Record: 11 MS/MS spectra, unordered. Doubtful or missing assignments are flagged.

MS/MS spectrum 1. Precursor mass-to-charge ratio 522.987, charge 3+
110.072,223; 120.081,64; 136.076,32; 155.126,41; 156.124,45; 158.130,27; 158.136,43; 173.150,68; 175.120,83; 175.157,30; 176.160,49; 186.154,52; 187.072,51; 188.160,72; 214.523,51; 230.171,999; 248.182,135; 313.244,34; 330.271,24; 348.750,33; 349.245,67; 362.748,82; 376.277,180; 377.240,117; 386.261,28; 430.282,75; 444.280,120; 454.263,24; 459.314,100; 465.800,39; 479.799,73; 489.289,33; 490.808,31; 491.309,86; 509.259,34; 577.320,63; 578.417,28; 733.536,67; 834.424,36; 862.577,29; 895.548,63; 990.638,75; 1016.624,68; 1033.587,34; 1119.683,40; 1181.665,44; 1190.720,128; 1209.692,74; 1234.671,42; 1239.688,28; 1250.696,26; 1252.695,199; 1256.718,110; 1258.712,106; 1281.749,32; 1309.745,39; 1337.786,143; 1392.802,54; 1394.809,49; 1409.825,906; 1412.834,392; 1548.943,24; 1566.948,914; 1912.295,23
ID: [TMT6plex]-FAEQEK[TMT6plex]K[TMT6plex]
Confidence in the match: fairly high
Runners-up: none close
Modified residues: a TMT 6/10/11-plex tag on the N-terminus, a TMT 6/10/11-plex tag on K6 and a TMT 6/10/11-plex tag on K7 | Calculated monoisotopic mass: 1565.9386 Da | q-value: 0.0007 | Residues whose order the peaks leave open: none
Explained peaks:
mz,ion
120.081,imm. F
230.171,intact tag
349.245,a1
376.277,y1
377.240,b1
577.320,b3
733.536,y2
834.424,b5
862.577,y3
990.638,y4
1119.683,y5
1190.720,y6
1566.948,precursor

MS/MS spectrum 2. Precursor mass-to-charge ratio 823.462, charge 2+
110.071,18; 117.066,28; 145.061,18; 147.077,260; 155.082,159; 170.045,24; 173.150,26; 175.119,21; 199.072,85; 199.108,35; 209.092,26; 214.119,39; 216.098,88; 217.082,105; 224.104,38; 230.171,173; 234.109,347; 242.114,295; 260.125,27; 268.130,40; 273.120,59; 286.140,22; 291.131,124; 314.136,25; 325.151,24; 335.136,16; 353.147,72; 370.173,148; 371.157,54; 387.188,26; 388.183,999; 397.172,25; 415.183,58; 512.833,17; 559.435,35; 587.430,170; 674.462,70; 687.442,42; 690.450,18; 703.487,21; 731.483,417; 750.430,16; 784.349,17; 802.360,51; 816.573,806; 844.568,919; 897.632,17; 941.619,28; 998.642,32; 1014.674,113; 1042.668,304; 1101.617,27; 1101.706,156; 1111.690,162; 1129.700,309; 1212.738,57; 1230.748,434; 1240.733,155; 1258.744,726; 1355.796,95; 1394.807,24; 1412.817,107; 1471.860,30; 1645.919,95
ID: [TMT6plex]-K[TMT6plex]SGIPTSEPGSQ
Confidence in the match: high
Runners-up: none close
Modified residues: a TMT 6/10/11-plex tag on the N-terminus and a TMT 6/10/11-plex tag on K1 | Calculated monoisotopic mass: 1644.9088 Da | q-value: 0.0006 | Residues whose order the peaks leave open: none
Explained peaks:
mz,ion
117.066,internal SG-CO
145.061,internal SG
147.077,y1
155.082,internal PG
199.108,internal PT
216.098,y2-H2O
217.082,y2-NH3
224.104,internal PGS-H2O
230.171,intact tag
234.109,y2
242.114,internal PGS
268.130,internal PTS-H2O
273.120,y3-H2O
286.140,internal PTS
291.131,y3
314.136,internal SEP
370.173,y4-H2O
371.157,y4-NH3
388.183,y4
415.183,internal PTSE
512.833,b6-H2O^2
559.435,a1
587.430,b1
674.462,b2
703.487,a3
731.483,b3
750.430,b11^2
784.349,y8-H2O
802.360,y8
816.573,a4
844.568,b4
941.619,b5
1014.674,a6
1042.668,b6
1101.706,a7
1111.690,b7-H2O
1129.700,b7
1230.748,a8
1240.733,b8-H2O
1258.744,b8
1355.796,b9
1394.807,b10-H2O
1412.817,b10
1645.919,precursor

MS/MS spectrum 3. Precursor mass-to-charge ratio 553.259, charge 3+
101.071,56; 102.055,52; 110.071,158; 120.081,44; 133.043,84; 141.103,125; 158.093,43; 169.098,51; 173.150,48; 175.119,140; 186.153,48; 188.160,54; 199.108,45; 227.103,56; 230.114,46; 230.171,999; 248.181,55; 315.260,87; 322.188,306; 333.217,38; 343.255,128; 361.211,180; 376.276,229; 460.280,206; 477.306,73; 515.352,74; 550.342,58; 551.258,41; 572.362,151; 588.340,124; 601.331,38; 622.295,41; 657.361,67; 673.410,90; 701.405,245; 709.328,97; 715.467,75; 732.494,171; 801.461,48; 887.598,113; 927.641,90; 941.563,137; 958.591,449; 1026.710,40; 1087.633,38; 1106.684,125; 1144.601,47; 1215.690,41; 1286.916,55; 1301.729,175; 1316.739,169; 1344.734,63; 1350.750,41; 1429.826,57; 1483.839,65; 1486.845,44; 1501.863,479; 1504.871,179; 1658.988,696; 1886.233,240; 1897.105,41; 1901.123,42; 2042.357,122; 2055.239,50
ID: [TMT6plex]-MVQSGGC[Carbamidomethyl]SANDFR
Confidence in the match: high
Runners-up: none close
Modified residues: a TMT 6/10/11-plex tag on the N-terminus and carbamidomethylation on C7 | Calculated monoisotopic mass: 1656.7551 Da | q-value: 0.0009 | Residues whose order the peaks leave open: S4-C7, N10-D11
Explained peaks:
mz,ion
101.071,imm. Q
120.081,imm. F
133.043,imm. C(cam)
158.093,y1-NH3
175.119,y1
230.171,intact tag
322.188,y2
333.217,a1
361.211,b1
460.280,b2
551.258,y4
588.340,b3
622.295,y5
657.361,b4-H2O
709.328,y6

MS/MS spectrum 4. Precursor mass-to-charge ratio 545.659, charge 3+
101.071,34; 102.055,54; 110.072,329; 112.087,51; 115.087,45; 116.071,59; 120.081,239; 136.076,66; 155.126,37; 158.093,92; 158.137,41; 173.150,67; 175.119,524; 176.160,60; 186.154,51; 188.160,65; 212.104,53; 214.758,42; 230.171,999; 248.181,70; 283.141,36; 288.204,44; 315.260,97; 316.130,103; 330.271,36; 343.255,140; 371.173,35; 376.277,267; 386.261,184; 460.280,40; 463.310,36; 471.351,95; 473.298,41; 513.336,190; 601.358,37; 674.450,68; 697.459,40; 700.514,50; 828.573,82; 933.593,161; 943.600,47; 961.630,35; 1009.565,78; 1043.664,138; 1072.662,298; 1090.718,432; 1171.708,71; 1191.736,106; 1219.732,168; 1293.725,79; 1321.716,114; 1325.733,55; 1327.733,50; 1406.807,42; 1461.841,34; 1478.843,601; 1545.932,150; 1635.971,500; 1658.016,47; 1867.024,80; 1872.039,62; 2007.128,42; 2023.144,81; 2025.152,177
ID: [TMT6plex]-IK[TMT6plex]EGGQFLER
Confidence in the match: fairly high
Runners-up: none close
Modified residues: a TMT 6/10/11-plex tag on the N-terminus and a TMT 6/10/11-plex tag on K2 | Calculated monoisotopic mass: 1633.9557 Da | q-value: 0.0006 | Residues whose order the peaks leave open: E3-G5, Q6-E9
Explained peaks:
mz,ion
101.071,imm. Q
102.055,imm. E
112.087,imm. R-NH3
120.081,imm. F
158.093,y1-NH3
175.119,y1
230.171,intact tag
315.260,a1
343.255,b1
601.358,b7-NH3^2
700.514,b2
943.600,b5

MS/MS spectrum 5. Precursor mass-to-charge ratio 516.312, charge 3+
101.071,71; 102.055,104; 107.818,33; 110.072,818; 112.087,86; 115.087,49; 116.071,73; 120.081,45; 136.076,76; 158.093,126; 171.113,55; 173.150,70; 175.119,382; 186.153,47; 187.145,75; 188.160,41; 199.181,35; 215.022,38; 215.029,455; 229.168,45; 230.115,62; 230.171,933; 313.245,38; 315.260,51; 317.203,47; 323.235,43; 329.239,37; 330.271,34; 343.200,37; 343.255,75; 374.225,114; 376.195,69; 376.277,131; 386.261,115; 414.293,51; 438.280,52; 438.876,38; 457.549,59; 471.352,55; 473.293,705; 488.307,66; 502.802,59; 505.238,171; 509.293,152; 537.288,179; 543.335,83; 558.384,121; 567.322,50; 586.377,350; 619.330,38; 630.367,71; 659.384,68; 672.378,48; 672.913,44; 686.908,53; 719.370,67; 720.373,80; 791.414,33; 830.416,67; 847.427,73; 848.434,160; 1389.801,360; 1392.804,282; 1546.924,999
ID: [TMT6plex]-LAEETEK[TMT6plex]LR
Confidence in the match: fairly high
Runners-up: none close
Modified residues: a TMT 6/10/11-plex tag on the N-terminus and a TMT 6/10/11-plex tag on K7 | Calculated monoisotopic mass: 1545.9132 Da | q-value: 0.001 | Residues whose order the peaks leave open: T5-E6
Explained peaks:
mz,ion
102.055,imm. E
112.087,imm. R-NH3
158.093,y1-NH3
175.119,y1
230.171,intact tag
315.260,a1
323.235,y3^2
343.255,b1
414.293,b2
438.280,y5^2
502.802,y6^2
543.335,b3
567.322,y7^2
630.367,b7^2
672.378,b4
686.908,b8^2
1546.924,precursor

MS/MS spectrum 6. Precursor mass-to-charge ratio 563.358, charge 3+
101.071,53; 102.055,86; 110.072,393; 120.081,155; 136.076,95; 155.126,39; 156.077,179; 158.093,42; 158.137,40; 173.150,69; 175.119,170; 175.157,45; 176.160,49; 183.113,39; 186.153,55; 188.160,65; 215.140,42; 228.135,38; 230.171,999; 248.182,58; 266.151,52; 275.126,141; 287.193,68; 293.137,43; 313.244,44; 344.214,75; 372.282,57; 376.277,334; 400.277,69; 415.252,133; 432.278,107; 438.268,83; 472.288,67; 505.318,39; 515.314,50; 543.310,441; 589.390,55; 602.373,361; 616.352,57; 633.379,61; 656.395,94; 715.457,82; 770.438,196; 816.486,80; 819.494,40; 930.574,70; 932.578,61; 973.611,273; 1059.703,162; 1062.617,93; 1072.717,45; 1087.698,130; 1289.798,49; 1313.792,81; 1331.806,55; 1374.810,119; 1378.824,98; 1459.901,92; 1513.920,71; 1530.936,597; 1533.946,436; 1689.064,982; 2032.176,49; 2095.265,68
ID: [TMT6plex]-GLSEK[TMT6plex]LPEK[TMT6plex]
Confidence in the match: high
Runners-up: none close
Modified residues: a TMT 6/10/11-plex tag on the N-terminus, a TMT 6/10/11-plex tag on K5 and a TMT 6/10/11-plex tag on K9 | Calculated monoisotopic mass: 1687.0489 Da | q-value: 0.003 | Residues whose order the peaks leave open: S3-E4
Explained peaks:
mz,ion
102.055,imm. E
230.171,intact tag
287.193,b1
372.282,a2
376.277,y1
400.277,b2
505.318,y2
602.373,y3
616.352,b4
715.457,y4
973.611,b5
1072.717,y5

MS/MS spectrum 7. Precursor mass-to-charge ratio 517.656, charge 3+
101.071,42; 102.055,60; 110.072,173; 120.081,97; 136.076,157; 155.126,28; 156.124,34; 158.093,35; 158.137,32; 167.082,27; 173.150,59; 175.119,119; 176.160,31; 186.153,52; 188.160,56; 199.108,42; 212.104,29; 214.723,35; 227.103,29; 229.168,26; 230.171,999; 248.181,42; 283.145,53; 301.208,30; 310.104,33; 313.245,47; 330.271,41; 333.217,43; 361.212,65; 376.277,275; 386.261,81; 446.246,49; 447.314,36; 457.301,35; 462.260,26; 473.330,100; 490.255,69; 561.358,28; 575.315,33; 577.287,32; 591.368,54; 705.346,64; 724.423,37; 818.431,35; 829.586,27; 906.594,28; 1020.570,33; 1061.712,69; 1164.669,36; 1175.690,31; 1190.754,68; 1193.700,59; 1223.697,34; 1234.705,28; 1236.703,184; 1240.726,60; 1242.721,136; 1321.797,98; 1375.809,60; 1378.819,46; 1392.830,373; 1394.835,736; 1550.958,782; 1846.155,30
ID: [TMT6plex]-MESQLK[TMT6plex]K[TMT6plex]
Confidence in the match: fairly high
Runners-up: none close
Modified residues: a TMT 6/10/11-plex tag on the N-terminus, a TMT 6/10/11-plex tag on K6 and a TMT 6/10/11-plex tag on K7 | Calculated monoisotopic mass: 1549.9470 Da | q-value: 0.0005 | Residues whose order the peaks leave open: none
Explained peaks:
mz,ion
101.071,imm. Q
102.055,imm. E
230.171,intact tag
333.217,a1
361.212,b1
376.277,y1
462.260,a2
490.255,b2
577.287,b3
705.346,b4
818.431,b5
829.586,y3-NH3
1061.712,y5
1175.690,b6
1190.754,y6
1550.958,precursor

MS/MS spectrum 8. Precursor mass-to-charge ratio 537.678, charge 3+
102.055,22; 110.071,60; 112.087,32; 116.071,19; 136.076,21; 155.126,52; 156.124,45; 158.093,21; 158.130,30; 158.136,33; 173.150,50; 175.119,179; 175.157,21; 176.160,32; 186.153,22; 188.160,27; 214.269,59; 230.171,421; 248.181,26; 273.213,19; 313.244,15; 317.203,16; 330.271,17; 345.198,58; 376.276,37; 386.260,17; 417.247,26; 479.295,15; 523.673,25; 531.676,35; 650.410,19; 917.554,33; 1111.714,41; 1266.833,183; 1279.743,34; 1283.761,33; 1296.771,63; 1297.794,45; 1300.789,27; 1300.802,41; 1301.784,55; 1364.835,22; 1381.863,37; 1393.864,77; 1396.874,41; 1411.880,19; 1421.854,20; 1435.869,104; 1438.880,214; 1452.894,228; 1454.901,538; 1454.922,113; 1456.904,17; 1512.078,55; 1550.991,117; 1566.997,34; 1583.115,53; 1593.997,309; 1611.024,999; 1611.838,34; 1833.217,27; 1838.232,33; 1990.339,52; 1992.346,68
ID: [TMT6plex]-DTYK[TMT6plex]LK[TMT6plex]R
Confidence in the match: medium
Runners-up: none close
Explained peaks:
mz,ion
112.087,imm. R-NH3
136.076,imm. Y
158.093,y1-NH3
175.119,y1
230.171,intact tag
317.203,a1
345.198,b1
531.676,precursor-H2O^3
1266.833,y6
1611.024,precursor

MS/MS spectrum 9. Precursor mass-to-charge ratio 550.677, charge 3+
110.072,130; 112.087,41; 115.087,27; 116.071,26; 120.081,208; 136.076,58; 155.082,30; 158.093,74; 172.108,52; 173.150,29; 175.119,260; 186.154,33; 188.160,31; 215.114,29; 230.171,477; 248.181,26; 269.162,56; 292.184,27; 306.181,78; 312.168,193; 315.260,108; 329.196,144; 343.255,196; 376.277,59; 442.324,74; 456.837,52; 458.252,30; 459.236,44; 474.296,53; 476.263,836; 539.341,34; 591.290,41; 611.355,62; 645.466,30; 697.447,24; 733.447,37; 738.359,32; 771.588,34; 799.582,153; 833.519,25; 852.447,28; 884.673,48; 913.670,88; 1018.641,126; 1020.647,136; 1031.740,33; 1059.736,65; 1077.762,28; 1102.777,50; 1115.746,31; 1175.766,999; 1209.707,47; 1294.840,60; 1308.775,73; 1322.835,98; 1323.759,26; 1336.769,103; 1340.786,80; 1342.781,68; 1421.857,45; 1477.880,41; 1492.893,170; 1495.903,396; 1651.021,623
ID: [TMT6plex]-LVK[TMT6plex]LFDFPGR
Confidence in the match: high
Runners-up: none close
Modified residues: a TMT 6/10/11-plex tag on the N-terminus and a TMT 6/10/11-plex tag on K3 | Calculated monoisotopic mass: 1649.0070 Da | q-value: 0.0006 | Residues whose order the peaks leave open: P8-G9
Explained peaks:
mz,ion
112.087,imm. R-NH3
120.081,imm. F
158.093,y1-NH3
175.119,y1
215.114,y2-NH3
230.171,intact tag
312.168,y3-NH3
315.260,a1
329.196,y3
343.255,b1
442.324,b2
456.837,b4^2
458.252,y4-H2O
459.236,y4-NH3
476.263,y4
591.290,y5
733.447,internal K[TMT6plex]LFD
738.359,y6
771.588,a3
799.582,b3
1031.740,a5
1059.736,b5

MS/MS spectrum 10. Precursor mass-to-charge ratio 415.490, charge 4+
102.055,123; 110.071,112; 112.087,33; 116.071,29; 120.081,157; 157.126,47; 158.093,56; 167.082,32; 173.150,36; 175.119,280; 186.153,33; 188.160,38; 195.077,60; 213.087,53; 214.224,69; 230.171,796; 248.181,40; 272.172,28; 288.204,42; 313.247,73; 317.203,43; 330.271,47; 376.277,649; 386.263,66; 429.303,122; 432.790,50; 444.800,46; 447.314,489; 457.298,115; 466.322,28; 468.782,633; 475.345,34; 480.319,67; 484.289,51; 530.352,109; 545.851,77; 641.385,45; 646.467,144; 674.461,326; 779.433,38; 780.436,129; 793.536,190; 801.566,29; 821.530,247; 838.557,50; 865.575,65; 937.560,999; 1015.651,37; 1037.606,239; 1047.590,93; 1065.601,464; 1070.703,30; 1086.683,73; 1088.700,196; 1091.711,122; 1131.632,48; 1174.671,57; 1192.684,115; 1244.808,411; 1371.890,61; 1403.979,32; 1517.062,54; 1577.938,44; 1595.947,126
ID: [TMT6plex]-SK[TMT6plex]FDEM[Oxidation]AK[TMT6plex]
Confidence in the match: fairly high
Runners-up: [TMT6plex]-SK[TMT6plex]FEDM[Oxidation]AK[TMT6plex] (very low)
Modified residues: a TMT 6/10/11-plex tag on the N-terminus, a TMT 6/10/11-plex tag on K2, oxidation on M6 and a TMT 6/10/11-plex tag on K8 | Calculated monoisotopic mass: 1657.9318 Da | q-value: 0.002 | Residues whose order the peaks leave open: none
Explained peaks (best match):
mz,ion
102.055,imm. E
120.081,imm. F
230.171,intact tag
317.203,b1
376.277,y1
429.303,y2-H2O
447.314,y2
468.782,b4^2
530.352,y3-CH4SO
646.467,a2
674.461,b2
793.536,a3
821.530,b3
1037.606,a5
1047.590,b5-H2O
1065.601,b5

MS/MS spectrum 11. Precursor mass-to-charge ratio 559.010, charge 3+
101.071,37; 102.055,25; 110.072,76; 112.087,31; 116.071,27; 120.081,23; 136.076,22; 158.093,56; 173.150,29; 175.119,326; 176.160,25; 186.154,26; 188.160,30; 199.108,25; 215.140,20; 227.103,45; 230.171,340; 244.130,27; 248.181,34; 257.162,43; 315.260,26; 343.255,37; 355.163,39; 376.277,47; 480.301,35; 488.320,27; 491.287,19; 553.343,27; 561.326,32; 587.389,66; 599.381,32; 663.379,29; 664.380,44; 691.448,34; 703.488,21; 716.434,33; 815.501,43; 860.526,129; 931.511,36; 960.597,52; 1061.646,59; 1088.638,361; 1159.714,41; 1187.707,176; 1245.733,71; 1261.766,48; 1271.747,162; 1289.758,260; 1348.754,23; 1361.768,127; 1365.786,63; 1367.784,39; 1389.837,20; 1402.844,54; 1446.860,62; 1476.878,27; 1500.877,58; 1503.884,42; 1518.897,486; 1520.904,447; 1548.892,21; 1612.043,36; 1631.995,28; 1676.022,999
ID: [TMT6plex]-GSK[TMT6plex]EVEVTLVR
Confidence in the match: high
Runners-up: none close
Modified residues: a TMT 6/10/11-plex tag on the N-terminus and a TMT 6/10/11-plex tag on K3 | Calculated monoisotopic mass: 1674.0082 Da | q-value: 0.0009 | Residues whose order the peaks leave open: G1-E4, T8-V10
Explained peaks:
mz,ion
102.055,imm. E
112.087,imm. R-NH3
158.093,y1-NH3
175.119,y1
230.171,intact tag
257.162,y2-NH3
480.301,b5^2
488.320,y4
587.389,y5
703.488,a3
716.434,y6
815.501,y7
860.526,b4
1088.638,b6
1159.714,a7
1187.707,b7

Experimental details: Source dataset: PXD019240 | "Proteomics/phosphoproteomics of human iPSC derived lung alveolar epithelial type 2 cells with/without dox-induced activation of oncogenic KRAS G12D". The sample comes from Homo sapiens. Digestion was done with trypsin. The instrument in this experiment was Q Exactive HF-X. Fragment m/z values are singly charged equivalents where a charge could be assigned, and as recorded otherwise.